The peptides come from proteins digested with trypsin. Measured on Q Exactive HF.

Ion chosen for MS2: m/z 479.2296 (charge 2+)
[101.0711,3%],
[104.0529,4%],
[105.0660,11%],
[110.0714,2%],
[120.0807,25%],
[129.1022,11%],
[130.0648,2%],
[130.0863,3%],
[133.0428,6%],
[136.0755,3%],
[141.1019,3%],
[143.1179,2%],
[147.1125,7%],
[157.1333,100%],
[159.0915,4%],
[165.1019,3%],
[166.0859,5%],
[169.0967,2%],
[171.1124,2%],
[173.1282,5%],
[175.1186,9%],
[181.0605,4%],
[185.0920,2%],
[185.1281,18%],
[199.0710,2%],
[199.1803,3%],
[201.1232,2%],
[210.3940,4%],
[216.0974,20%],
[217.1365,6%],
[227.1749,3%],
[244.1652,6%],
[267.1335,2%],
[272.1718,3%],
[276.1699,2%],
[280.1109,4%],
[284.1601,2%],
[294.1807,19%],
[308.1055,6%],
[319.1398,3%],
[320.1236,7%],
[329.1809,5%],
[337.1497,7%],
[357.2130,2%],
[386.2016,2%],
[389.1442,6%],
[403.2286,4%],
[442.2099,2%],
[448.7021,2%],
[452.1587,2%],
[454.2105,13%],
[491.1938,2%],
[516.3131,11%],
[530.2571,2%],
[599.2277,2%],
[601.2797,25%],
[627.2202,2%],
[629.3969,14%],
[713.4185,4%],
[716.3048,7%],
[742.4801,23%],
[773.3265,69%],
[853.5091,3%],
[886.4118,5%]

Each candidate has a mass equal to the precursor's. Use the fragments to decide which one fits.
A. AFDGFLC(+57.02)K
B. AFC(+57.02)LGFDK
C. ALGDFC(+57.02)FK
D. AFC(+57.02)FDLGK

Chosen: C (ALGDFC(+57.02)FK).

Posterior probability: 99%
Peak labels:
- 120.0807: imm. F
- 129.1022: y1-H2O
- 130.0863: y1-NH3
- 133.0428: imm. C(cam)
- 143.1179: internal LG-CO
- 147.1125: y1
- 157.1333: a2
- 171.1124: internal LG
- 185.1281: b2
- 276.1699: y2-H2O
- 280.1109: internal FC(+57.02)-CO
- 294.1807: y2
- 308.1055: internal FC(+57.02)
- 320.1236: internal GDF
- 454.2105: y3
- 601.2797: y4
- 716.3048: y5
- 773.3265: y6
- 886.4118: y7
Likely co-fragmented peptide: SQLLLLDR, charge 2, m/z 479.29; its peaks: y1 175.1186, b2 216.0974, b3 329.1809, y3 403.2286, y4 516.3131, y5 629.3969, y6 742.4801